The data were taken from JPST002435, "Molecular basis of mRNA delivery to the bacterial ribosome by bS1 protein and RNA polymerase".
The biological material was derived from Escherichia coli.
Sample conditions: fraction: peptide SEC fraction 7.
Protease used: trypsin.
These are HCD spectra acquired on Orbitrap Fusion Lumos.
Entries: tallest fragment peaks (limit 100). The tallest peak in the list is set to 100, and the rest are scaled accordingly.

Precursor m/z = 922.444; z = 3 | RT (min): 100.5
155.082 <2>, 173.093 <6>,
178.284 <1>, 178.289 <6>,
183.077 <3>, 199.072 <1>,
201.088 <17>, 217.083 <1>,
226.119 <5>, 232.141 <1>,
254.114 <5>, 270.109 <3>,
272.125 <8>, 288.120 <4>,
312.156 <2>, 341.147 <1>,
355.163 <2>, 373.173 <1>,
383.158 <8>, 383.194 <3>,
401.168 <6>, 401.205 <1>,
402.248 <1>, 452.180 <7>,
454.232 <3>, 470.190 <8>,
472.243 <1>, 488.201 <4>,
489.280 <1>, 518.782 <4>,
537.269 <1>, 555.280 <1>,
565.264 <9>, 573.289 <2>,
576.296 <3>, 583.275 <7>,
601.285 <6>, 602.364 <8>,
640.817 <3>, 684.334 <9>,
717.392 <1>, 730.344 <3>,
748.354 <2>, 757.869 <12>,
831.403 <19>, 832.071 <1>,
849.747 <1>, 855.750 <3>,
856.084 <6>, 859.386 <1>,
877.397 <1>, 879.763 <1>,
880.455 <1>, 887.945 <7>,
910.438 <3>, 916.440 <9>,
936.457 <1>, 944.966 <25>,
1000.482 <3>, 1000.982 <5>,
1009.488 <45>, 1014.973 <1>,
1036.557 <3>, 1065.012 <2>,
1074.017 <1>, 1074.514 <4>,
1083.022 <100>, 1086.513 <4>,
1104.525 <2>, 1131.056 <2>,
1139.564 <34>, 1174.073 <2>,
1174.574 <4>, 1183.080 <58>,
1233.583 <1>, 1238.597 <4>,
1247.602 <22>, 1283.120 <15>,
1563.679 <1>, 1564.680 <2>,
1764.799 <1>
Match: EAAESLFENLFFSEDRYDLSAVGR
Match probability: 99%
Modifications: none
Chemical formula: C123H181N31O42
Calculated monoisotopic mass: 2764.2980 Da
Cleavages seen: 20 of 23
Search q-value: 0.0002
Source protein: DNA-directed RNA polymerase subunit beta (rpoB, P0A8V4)
Position in protein: 379-402
Species: Escherichia coli
Order not fixed by the main ion series: E1-A2, A21-V22, G23-R24
Peak annotations: 173.093 -> a2 | 183.077 -> b2-H2O | 199.072 -> internal ES-H2O | 201.088 -> b2 | 217.083 -> internal ES | 232.141 -> y2 | 254.114 -> b3-H2O | 270.109 -> internal AES-H2O | 272.125 -> b3 | 288.120 -> internal AES | 373.173 -> a4 | 383.158 -> b4-H2O | 401.168 -> b4 | 401.205 -> internal AESL | 402.248 -> y4 | 470.190 -> b5-H2O | 488.201 -> b5 | 489.280 -> y5 | 518.782 -> y9²⁺ | 573.289 -> a6 | 576.296 -> y10²⁺ | 583.275 -> b6-H2O | 601.285 -> b6 | 602.364 -> y6 | 640.817 -> y11²⁺ | 684.334 -> y12²⁺ | 717.392 -> y7 | 730.344 -> b7-H2O | 748.354 -> b7 | 757.869 -> y13²⁺ | 831.403 -> y14²⁺ | 832.071 -> y21³⁺ | 855.750 -> y22³⁺ | 856.084 -> y22³⁺ isotope | 859.386 -> b8-H2O | 877.397 -> b8 | 880.455 -> y8 | 887.945 -> y15²⁺ | 916.440 -> p-H2O³⁺ | 936.457 -> y16-NH3²⁺ | 944.966 -> y16²⁺ | 1000.482 -> y17-H2O²⁺ | 1000.982 -> y17-NH3²⁺ | 1009.488 -> y17²⁺ | 1036.557 -> y9 | 1074.017 -> y18-H2O²⁺ | 1074.514 -> y18-NH3²⁺ | 1083.022 -> y18²⁺ | 1086.513 -> b10-H2O | 1104.525 -> b10 | 1131.056 -> y19-NH3²⁺ | 1139.564 -> y19²⁺ | 1174.073 -> y20-H2O²⁺ | 1174.574 -> y20-NH3²⁺ | 1183.080 -> y20²⁺ | 1233.583 -> b11-H2O | 1238.597 -> y21-H2O²⁺ | 1247.602 -> y21²⁺ | 1283.120 -> y22²⁺